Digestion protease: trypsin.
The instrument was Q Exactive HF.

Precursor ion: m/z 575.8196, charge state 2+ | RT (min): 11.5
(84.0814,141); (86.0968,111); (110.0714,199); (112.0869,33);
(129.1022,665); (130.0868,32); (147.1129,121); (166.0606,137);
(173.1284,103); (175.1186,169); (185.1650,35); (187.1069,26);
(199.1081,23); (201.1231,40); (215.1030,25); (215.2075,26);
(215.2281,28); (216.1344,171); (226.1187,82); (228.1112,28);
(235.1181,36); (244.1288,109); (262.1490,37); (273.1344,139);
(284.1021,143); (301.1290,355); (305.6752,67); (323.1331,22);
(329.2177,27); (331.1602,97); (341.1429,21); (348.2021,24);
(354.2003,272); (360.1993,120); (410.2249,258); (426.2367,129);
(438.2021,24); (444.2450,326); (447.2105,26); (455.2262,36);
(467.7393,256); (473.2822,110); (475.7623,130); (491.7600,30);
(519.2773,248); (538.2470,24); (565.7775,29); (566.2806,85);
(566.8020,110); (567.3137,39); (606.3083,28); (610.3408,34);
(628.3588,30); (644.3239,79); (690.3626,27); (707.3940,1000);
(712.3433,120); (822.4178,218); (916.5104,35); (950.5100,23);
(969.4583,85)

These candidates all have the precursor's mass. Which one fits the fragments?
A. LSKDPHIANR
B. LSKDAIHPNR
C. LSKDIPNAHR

The answer is A, LSKDPHIANR. Matches among the b and y ions: 14 for A, 11 for B and 10 for C.

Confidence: confident
Fragment assignments: K-NH3 immonium = 84.0814, L/I immonium = 86.0968, H immonium = 110.0714, R-NH3 immonium = 112.0869, a2 = 173.1284, y1 = 175.1186, b2 = 201.1231, internal SK = 216.1344, internal PH = 235.1181, internal KD = 244.1288, b5-H2O++ = 262.1490, y5++ = 305.6752, b3 = 329.2177, internal SKD = 331.1602, internal PHI = 348.2021, y6++ = 354.2003, y3 = 360.1993, b4-H2O = 426.2367, b4 = 444.2450, y4 = 473.2822, y8++ = 475.7623, y9++ = 519.2773, y5 = 610.3408, y6-NH3 = 690.3626, y6 = 707.3940, y7 = 822.4178, y8 = 950.5100